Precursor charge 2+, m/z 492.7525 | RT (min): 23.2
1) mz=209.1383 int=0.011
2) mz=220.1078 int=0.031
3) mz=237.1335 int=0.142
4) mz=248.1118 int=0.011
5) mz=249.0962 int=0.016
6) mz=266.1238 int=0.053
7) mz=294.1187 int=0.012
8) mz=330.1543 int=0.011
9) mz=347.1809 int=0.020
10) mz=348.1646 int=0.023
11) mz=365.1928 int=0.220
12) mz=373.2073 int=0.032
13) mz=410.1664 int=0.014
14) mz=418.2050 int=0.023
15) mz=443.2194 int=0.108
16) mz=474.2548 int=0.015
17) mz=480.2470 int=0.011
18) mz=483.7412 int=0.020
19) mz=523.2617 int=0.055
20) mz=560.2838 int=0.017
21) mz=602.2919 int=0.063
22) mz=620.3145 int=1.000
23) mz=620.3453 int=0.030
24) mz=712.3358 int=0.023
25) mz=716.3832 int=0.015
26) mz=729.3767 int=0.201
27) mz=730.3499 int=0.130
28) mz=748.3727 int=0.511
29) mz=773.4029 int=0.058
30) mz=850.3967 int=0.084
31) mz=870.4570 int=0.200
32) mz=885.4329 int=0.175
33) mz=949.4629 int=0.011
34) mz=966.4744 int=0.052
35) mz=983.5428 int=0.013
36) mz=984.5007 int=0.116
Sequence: VHQPSGGFR
Posterior probability: 0.99
Mods: none; Theoretical neutral mass: 983.4937 Da; Precursor mass error: -3.3 ppm; Explained intensity: 69%; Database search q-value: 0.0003; Source protein: ATP-dependent Clp protease proteolytic subunit (clpP, B8GX16); Protein positions: 130-138; Termini: one end was not made by the enzyme; Order taken from the database: S5-R9
Fragment ions: 209.1383 is a2 | 237.1335 is b2 | 266.1238 is int. HQ | 347.1809 is b3-H2O | 348.1646 is b3-NH3 | 365.1928 is b3 | 443.2194 is y8++ | 523.2617 is y5 | 620.3145 is y6 | 748.3727 is y7 | 885.4329 is y8 | 984.5007 is p

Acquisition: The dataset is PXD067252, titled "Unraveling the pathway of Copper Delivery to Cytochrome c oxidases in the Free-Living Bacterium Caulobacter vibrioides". The sample derives from Caulobacter vibrioides NA1000. The protease here was trypsin. Instrument used: timsTOF Pro.